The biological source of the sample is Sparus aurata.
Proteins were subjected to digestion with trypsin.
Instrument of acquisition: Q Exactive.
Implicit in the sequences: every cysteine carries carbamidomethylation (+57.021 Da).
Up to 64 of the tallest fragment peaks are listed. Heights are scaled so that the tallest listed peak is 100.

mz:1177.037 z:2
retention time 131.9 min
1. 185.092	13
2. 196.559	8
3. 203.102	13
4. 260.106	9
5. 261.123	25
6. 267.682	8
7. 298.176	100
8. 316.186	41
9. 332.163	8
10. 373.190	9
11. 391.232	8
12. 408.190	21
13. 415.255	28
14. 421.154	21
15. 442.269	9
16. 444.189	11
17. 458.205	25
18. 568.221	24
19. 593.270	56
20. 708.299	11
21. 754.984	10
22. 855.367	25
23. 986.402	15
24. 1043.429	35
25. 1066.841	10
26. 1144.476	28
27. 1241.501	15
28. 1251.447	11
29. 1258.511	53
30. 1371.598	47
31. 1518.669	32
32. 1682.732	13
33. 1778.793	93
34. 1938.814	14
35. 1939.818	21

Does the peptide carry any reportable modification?
No modification to report.

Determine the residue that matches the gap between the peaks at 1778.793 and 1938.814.
Difference 160.021, in line with cysteine (C) with carbamidomethylation (residue mass 160.031).

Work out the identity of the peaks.
b2-H2O 185.09, b2 203.10, internal-VC 260.11, internal-PY 261.12, b3-H2O 298.18, b3 316.19, internal-IVC 373.19, internal-PYF 408.19, b4 415.26, internal-CPY 421.15, internal-CPYF 568.22, y5 593.27, y6 708.30, y7 855.37, y8 986.40, y9 1043.43, y10 1144.48, y11-NH3 1241.50, y11 1258.51, y12 1371.60, y13 1518.67, y15 1778.79, y16 1938.81, y16+i 1939.82

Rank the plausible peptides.
TTIVCPYFINTGMFDGCQTK (98%)

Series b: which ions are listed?
b2, b3 and b4.

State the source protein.
Short chain dehydrogenase/reductase family 16C, member 5a (SDR16C5, A0A671UCR4), residues 214 to 233.

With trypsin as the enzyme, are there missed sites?
No missed cleavages.